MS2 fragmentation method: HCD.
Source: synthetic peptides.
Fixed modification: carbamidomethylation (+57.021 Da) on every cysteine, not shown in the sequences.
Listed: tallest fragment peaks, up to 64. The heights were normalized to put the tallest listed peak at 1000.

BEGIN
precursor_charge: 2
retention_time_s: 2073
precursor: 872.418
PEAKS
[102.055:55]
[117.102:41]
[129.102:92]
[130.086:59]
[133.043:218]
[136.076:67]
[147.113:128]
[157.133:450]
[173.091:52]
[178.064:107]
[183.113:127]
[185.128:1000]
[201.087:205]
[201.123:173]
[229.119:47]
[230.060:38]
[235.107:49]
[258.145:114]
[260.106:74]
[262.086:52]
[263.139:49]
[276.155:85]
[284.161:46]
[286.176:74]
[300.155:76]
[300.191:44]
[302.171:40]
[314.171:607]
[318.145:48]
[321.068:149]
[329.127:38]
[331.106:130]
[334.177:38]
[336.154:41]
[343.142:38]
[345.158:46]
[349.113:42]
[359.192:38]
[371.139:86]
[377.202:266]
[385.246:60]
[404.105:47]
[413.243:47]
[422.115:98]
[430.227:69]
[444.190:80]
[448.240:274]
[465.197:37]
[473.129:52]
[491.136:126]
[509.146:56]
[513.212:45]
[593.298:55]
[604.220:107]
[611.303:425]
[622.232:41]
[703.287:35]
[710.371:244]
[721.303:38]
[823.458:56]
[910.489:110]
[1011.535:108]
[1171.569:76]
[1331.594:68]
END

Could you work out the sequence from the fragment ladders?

The neutral mass is 1742.821 Da for the 2+ precursor at m/z 872.418.

With water plus a proton (19.018) as the starting point, the y ladder from the C-terminus reads:
y1 147.113: +128.095 = K
y2 276.155: +129.042 = E
y3 377.202: +101.047 = T
y4 448.240: +71.038 = A
y5 611.303: +163.063 = Y
y6 710.371: +99.068 = V
y7 823.458: +113.087 = L/I
y8 910.489: +87.031 = S
y9 1011.535: +101.046 = T
y10 1171.569: +160.034 = C(+57.02)
y11 1331.594: +160.025 = C(+57.02)
Interval from the last y ion to the full peptide (MH+): 412.23 = residues not identified by this step

Here is the b series, read from the N-terminus and starting from a proton (1.007):
b2 185.128: +184.121 = possibly A + L/I (order not shown)
b3 314.171: +129.043 = E
b4 413.243: +99.072 = V

Sequence with mass gaps: [184.121 Da]EVCCTSLVYATEK. Leu and Ile weigh the same, so both are written L.

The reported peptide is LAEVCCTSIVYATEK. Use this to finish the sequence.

184.121: LA, 184.121 by calculation
The whole peptide comes to 1742.822 Da, against 1742.821 measured.

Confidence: almost certain
Identified fragments:
mz,ion
102.055,imm(E)
129.102,y1-H2O
130.086,y1-NH3
133.043,imm(C(cam))
136.076,imm(Y)
147.113,y1
157.133,a2
173.091,AT internal
183.113,SI-H2O internal
185.128,b2
201.087,AE internal
201.123,SI internal
229.119,EV internal
235.107,YA internal
258.145,y2-H2O
260.106,VC internal
262.086,CT internal
263.139,VY internal
276.155,y2
284.161,TSI-H2O internal
286.176,a3
300.155,AEV internal
300.191,SIV internal
302.171,TSI internal
314.171,b3
318.145,YAT-H2O internal
321.068,CC internal
334.177,VYA internal
336.154,YAT internal
359.192,y3-H2O
377.202,y3
385.246,a4
404.105,CCT-H2O internal
413.243,b4
422.115,CCT internal
430.227,y4-H2O
448.240,y4
465.197,YATE internal
509.146,CCTS internal
593.298,y5-H2O
611.303,y5
710.371,y6
823.458,y7
910.489,y8
1011.535,y9
1171.569,y10
1331.594,y11